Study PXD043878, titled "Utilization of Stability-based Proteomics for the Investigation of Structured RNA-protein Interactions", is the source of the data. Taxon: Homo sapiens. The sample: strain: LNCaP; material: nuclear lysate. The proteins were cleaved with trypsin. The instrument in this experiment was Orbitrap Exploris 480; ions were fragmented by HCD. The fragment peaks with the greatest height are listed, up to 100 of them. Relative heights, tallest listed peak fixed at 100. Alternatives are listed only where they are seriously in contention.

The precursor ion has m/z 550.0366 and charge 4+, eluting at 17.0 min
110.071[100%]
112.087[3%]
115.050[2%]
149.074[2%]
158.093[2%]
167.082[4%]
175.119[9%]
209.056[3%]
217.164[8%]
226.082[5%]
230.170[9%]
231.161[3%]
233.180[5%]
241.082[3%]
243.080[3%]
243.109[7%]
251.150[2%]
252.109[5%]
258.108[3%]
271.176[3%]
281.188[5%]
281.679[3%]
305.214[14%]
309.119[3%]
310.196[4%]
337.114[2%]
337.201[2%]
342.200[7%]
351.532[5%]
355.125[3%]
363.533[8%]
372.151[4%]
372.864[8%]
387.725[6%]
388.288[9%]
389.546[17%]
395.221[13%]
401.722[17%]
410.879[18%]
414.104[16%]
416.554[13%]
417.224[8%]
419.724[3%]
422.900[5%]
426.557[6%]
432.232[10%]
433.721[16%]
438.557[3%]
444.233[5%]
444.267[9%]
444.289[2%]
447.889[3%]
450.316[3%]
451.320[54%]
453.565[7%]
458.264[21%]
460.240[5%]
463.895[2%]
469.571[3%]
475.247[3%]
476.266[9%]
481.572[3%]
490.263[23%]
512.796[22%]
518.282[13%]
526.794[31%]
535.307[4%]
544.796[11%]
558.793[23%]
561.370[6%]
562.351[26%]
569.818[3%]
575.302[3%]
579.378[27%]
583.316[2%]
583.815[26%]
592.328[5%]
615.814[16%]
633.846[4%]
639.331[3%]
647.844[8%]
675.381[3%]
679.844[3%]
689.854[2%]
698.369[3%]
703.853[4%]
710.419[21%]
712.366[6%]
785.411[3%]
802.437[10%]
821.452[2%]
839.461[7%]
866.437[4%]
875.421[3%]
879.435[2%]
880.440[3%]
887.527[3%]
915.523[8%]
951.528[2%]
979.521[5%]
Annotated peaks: 451.320: y1+ | 579.378: y2+ | 710.419: y3+ | 839.461: y4+ | 231.161: b1++ | 866.437: b4+ | 433.721: b4++ | 979.521: b5+ | 490.263: b5++ | 558.793: b6++ | 372.864: b6+++ | 615.814: b7++ | 410.879: b7+++ | 679.844: b8++ | 453.565: b8+++ | 561.370: y2-H2O+ | 562.351: y2-NH3+ | 281.679: y2-NH3++ | 821.452: y4-H2O+ | 802.437: b4-CH4SO+ | 915.523: b5-CH4SO+ | 951.528: a5+ | 243.109: NQ internal | 251.150: LH internal | 252.109: HN internal | 258.108: QE internal | 372.151: NQE internal | 110.071: immonium H | 112.087: immonium R-NH3 | 305.214: cleaved tag
Hits:
1. (tmtpro)-RM(ox)EELHNQEMQK(tmtpro), 99%
Monoisotopic mass: 2196.1277 Da; Mass error: -4.7 ppm; Cleavages seen: 9 of 11; Organism: Homo sapiens; Neutral mass: 2196.117 Da; Residues the ladder does not order: M2-E4